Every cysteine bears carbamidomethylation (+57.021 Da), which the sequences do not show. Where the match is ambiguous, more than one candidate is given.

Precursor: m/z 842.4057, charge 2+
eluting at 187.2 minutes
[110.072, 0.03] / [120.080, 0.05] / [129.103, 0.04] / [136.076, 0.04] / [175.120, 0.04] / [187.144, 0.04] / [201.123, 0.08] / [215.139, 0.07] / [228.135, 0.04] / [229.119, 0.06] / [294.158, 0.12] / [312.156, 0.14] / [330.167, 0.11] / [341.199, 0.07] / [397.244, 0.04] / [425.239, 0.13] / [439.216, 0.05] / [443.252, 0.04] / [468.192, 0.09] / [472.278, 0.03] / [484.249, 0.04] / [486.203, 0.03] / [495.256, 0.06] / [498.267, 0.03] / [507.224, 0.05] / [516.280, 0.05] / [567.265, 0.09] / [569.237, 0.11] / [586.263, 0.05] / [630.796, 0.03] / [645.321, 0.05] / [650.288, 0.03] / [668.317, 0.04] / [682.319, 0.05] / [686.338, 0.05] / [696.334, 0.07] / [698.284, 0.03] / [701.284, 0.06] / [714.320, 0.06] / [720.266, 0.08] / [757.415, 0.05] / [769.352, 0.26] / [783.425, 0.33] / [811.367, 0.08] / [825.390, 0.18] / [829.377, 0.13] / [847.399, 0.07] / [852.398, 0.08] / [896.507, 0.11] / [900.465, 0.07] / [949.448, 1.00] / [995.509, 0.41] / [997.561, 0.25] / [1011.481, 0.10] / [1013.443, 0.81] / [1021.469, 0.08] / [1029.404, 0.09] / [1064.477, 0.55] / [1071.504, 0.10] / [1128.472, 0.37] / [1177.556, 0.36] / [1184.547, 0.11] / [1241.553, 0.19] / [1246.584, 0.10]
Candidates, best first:
1. EVTLIDPM(ox)SLCDFK - secure, 99%
Mods: oxidation on M8
Formula: C73H118N16O25S2
Calculated mass: 1682.7895 Da
Mass error: +4.3 ppm
Explained intensity: 54%
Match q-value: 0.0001
Protein match: Ubiquitin-like domain-containing protein (BN1205_036920, B9Q3M1)
Residues: 81-94
Labelled peaks:
120.080 imm F
129.103 y1-18
201.123 a2
229.119 b2
312.156 b3-18
330.167 b3
425.239 b4-18
443.252 b4
507.224 y8^2
569.237 y4
682.319 y5
720.266 internal PM(ox)SLCD
769.352 y6
949.448 y8-64
1013.443 y8
1064.477 y9-64
1128.472 y9
1177.556 y10-64
1241.553 y10

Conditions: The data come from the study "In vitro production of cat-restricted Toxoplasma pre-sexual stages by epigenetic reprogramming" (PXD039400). Organisms in this study: Homo sapiens and Toxoplasma gondii RH. Sample conditions: strain: RH AP2XII-1 mAID / AP2XI-2 mAID; material: infected human foreskin fibroblast cells; genotype: AP2XII-1 and AP2XI-2 conditional double knockdown (auxin-inducible degron); treatment: indole-3-acetic acid (AP2 depletion); time: 48 h; medium: DMEM with 10% fetal bovine serum. Proteins were subjected to digestion with trypsin. Acquired on Q Exactive HF.